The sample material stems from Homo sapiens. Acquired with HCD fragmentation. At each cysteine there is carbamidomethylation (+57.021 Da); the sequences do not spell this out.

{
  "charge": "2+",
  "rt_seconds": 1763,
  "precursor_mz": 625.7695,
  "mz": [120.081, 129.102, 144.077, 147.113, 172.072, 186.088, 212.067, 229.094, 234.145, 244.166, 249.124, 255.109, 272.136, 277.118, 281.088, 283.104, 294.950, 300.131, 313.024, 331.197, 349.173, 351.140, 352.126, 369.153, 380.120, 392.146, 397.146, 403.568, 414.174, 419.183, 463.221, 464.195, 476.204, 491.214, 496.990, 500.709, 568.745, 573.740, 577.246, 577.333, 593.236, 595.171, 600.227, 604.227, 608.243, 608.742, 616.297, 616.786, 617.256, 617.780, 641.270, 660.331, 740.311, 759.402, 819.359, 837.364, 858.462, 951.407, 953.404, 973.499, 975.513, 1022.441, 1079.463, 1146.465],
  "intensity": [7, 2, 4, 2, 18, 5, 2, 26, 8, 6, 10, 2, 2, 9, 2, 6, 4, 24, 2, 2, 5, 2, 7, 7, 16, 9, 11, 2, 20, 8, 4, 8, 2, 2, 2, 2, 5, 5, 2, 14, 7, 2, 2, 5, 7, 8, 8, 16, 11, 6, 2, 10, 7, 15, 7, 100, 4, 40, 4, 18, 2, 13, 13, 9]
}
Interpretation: NGGANPFEDDSK
Conf.: 0.99
Modified residues: none; Elemental formula: C51H75N15O22; Error: +2.7 ppm; Share of listed intensity explained: 68%; Protein match: Protein kinase C and casein kinase substrate in neurons protein 1 (PACSIN1, Q9BY11); Protein positions: 375-386; Organism: Homo sapiens; Observed mass: 1249.524 Da; Order taken from the database: none
Annotation: {"120.081": "imm. F", "129.102": "y1-H2O", "144.077": "a2", "147.113": "y1", "172.072": "b2", "186.088": "AN internal", "212.067": "b3-NH3", "229.094": "b3", "234.145": "y2", "249.124": "FE-CO internal", "272.136": "a4", "277.118": "FE internal", "283.104": "b4-NH3", "300.131": "b4", "349.173": "y3", "392.146": "FED internal", "397.146": "b5-NH3", "414.174": "b5", "419.183": "y7++", "464.195": "y4", "476.204": "y8++", "568.745": "y11++", "593.236": "y5", "604.227": "PFEDD internal", "617.256": "precursor-NH3++", "641.270": "b7-NH3", "740.311": "y6", "819.359": "y7-H2O", "837.364": "y7", "951.407": "y8", "1022.441": "y9", "1079.463": "y10"}